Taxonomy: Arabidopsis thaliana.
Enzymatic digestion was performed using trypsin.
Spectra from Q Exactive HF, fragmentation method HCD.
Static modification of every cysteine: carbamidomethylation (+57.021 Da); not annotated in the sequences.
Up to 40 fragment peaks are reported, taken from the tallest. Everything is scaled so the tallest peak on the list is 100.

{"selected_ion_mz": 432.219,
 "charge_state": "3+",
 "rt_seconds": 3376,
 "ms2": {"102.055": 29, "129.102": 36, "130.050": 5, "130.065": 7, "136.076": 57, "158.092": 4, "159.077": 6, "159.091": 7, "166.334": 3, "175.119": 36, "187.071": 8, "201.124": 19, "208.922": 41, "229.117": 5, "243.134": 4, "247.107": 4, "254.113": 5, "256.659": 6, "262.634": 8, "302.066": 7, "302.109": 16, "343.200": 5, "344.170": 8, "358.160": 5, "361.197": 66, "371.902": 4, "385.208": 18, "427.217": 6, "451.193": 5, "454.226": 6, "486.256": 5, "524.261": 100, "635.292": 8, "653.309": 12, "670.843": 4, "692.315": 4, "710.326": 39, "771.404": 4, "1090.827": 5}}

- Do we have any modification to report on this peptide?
  No.

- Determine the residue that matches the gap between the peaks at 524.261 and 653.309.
  Difference 129.048, in line with glutamate (E) (residue mass 129.043).

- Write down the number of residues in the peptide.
  10 residues long.

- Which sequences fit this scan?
  VKDLEGEYWR
How sure: 98%

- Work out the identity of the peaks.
  immonium E 102.06, immonium Y 136.08, y1-NH3 158.09, internal EG-CO 159.08, immonium W 159.09, y1 175.12, internal EG 187.07, internal DL-CO 201.12, internal DL 229.12, internal LE 243.13, y3^2+ 262.63, b3 343.20, y2-NH3 344.17, internal DLE 358.16, y2 361.20, internal KDLE 486.26, y3 524.26, y4-H2O 635.29, y4 653.31, y5-H2O 692.32, y5 710.33, b7 771.40